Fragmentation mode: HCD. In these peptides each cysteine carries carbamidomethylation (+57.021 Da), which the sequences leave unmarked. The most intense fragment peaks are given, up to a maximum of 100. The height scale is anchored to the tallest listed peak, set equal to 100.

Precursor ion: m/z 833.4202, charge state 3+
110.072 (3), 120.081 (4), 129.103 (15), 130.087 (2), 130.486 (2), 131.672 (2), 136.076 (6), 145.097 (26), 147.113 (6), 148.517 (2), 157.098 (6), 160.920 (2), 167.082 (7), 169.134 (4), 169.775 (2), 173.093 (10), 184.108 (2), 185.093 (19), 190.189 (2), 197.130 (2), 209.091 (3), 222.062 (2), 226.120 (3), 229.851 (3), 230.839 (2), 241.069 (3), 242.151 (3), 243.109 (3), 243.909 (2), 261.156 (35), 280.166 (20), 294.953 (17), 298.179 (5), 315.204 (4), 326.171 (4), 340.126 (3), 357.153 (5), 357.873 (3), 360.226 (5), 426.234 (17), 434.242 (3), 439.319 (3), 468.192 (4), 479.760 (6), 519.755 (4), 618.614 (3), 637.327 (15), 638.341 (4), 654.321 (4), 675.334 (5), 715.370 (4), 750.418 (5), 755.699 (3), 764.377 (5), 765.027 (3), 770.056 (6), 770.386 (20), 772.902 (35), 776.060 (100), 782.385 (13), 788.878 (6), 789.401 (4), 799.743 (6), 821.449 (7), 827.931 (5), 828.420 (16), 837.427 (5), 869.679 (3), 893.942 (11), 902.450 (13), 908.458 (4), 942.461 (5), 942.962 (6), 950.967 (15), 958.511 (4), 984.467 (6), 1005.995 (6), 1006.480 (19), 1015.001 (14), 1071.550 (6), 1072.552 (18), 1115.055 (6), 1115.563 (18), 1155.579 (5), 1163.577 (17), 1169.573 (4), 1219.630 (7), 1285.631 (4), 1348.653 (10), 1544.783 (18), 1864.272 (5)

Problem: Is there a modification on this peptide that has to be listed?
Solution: No modification to report.

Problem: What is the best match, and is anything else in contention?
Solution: TAPSLQNNQPVEFNHAINYVNK
Confidence: very strong, 99%
Runners-up: -

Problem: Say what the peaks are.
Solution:
147.113,y1
261.156,y2
360.226,y3
637.327,y5
750.418,y6
821.449,y7
958.511,y8
479.760,y8^2+
1072.552,y9
1219.630,y10
1348.653,y11
1544.783,y13
772.902,y13^2+
893.942,y15^2+
950.967,y16^2+
1015.001,y17^2+
1071.550,y18^2+
1115.055,y19^2+
1163.577,y20^2+
776.060,y20^3+
799.743,y21^3+
173.093,b2
129.103,y1-H2O
130.087,y1-NH3
715.370,y12-H2O^2+
764.377,y13-NH3^2+
827.931,y14-H2O^2+
828.420,y14-NH3^2+
942.461,y16-NH3^2+
1005.995,y17-H2O^2+
1006.480,y17-NH3^2+
145.097,a2
242.151,a3
157.098,PS-CO internal
167.082,PS-H2O internal
169.134,PV-CO internal
185.093,PS internal
197.130,PV internal
226.120,QP internal
243.109,QN internal
280.166,PSL-H2O internal
298.179,PSL internal
326.171,PVE internal
357.153,QNN internal
426.234,PSLQ internal
654.321,PSLQNN internal
110.072,immonium H
120.081,immonium F
136.076,immonium Y
942.962,y16-NH3^2+ iso1